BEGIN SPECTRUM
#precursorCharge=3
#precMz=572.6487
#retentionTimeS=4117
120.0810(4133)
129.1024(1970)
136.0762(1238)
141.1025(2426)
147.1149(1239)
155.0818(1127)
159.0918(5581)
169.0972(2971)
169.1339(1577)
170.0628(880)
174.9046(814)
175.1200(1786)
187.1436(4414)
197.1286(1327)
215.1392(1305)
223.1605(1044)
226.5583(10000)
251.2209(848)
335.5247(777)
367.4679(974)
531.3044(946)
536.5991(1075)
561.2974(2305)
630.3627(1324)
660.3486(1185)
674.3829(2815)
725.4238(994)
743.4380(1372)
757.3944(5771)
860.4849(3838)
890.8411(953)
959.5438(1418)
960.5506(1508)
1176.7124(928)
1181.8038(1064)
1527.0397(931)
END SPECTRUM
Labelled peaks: {"F immonium": 120.08, "a2": 141.10, "b2": 169.10, "y1": 175.12, "y4": 561.30, "y5": 674.38, "b8": 757.39, "y7": 860.48, "y8": 959.54, "y8 isotope": 960.55}
Candidates, best first: {"APVGPTSFVSVLEEKR": "90%"}
Molecular formula: C77H126N20O24
Calculated mass: 1714.9254 Da
Cleavages seen: 6 of 15
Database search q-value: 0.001
Measured neutral mass: 1714.924 Da
Residues whose order the peaks leave open: A1-P2, V3-F8, S10-V11, E13-K15

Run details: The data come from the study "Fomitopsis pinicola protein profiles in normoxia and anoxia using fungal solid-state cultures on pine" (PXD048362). The sample originates from Fomitopsis pinicola. Proteolysis: trypsin. The instrument was Orbitrap Exploris 480.